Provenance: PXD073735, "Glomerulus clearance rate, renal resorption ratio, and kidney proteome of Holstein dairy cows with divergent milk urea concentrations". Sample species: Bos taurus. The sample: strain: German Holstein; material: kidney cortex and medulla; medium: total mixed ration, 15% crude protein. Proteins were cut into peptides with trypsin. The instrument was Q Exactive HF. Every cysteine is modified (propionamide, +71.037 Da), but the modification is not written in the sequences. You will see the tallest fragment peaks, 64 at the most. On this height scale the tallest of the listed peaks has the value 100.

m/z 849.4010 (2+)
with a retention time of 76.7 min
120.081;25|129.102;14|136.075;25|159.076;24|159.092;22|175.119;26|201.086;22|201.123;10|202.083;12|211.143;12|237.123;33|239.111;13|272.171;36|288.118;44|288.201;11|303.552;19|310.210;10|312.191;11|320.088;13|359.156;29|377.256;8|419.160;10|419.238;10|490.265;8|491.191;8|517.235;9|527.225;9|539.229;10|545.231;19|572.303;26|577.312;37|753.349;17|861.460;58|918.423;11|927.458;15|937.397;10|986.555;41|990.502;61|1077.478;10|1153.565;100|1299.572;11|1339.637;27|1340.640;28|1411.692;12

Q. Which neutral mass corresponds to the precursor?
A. Mass (neutral) 1696.787 Da, computed as (m/z − 1.00728) × 2.

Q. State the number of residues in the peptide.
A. It contains 15 residues.

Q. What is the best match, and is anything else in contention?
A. TGEAWYEGNLSAMLR, probability 99%

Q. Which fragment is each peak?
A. y1 (175.12); y2 (288.20); y3 (419.24); y5 (577.31); y8 (861.46); y9 (990.50); y10 (1153.57); y11 (1339.64); b2 (159.08); b3 (288.12); b4 (359.16); b5 (545.23); b5-H2O (527.23); int EA (201.09); int LS (201.12); imm Y (136.08); imm W (159.09); y11 M+1 (1340.64)

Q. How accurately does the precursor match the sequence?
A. Taking 849.4012 as the calculated m/z, the error equals -0.3 ppm.

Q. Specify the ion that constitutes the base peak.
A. mz=1153.565; ion=y10; description=the last 10 residues (YEGNLSAMLR), charge 1+